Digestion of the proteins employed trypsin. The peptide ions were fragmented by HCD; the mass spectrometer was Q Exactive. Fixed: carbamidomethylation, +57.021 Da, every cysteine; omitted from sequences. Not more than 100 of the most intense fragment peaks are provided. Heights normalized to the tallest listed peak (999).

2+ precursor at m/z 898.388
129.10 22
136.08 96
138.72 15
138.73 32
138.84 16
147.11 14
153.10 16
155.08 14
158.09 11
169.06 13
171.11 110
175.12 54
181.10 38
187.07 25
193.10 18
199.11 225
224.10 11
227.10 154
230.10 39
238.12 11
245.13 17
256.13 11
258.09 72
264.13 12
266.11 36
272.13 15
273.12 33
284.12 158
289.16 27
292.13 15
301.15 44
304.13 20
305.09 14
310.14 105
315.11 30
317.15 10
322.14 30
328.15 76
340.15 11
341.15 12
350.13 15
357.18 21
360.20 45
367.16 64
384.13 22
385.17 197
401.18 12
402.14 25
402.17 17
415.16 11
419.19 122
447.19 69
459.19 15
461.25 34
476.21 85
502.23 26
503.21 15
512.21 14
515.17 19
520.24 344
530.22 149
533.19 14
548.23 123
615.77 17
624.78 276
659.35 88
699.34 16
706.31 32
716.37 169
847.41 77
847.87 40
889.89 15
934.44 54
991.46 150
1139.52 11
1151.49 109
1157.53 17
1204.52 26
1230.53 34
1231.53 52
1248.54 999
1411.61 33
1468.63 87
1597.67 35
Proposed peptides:
1. TPEGYPCGSMGPTTANR (0.90)
Formula: C73H114N22O27S2
Bond coverage: 15 of 16
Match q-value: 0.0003
Observed mass: 1794.761 Da
Peaks accounted for: immonium Y = 136.08, internal-GP = 155.08, y1-NH3 = 158.09, internal-EG-H2O = 169.06, a2 = 171.11, y1 = 175.12, b2-H2O = 181.10, internal-EG = 187.07, b2 = 199.11, internal-PE = 227.10, internal-PC-CO = 230.10, internal-GPT-H2O = 238.12, internal-GPT = 256.13, internal-PC = 258.09, internal-PEG-H2O = 266.11, y2-NH3 = 272.13, internal-PEG = 284.12, y2 = 289.16, internal-CGS = 305.09, b3-H2O = 310.14, internal-PCG = 315.11, b3 = 328.15, internal-EGY = 350.13, a4 = 357.18, y3 = 360.20, b4-H2O = 367.16, b4 = 385.17, internal-PCGS = 402.14, internal-PEGY = 447.19, y4 = 461.25, a5 = 520.24, b5-H2O = 530.22, internal-PCGSM = 533.19, b5 = 548.23, y12-H2O^2 = 615.77, y12^2 = 624.78, y6 = 659.35, y7-NH3 = 699.34, y13^2 = 706.31, y7 = 716.37, y8 = 847.41, y16^2 = 847.87, y9 = 934.44, y10 = 991.46, y11 = 1151.49, y12-H2O = 1230.53, y12-NH3 = 1231.53, y12 = 1248.54, y13 = 1411.61, y14 = 1468.63, y15 = 1597.67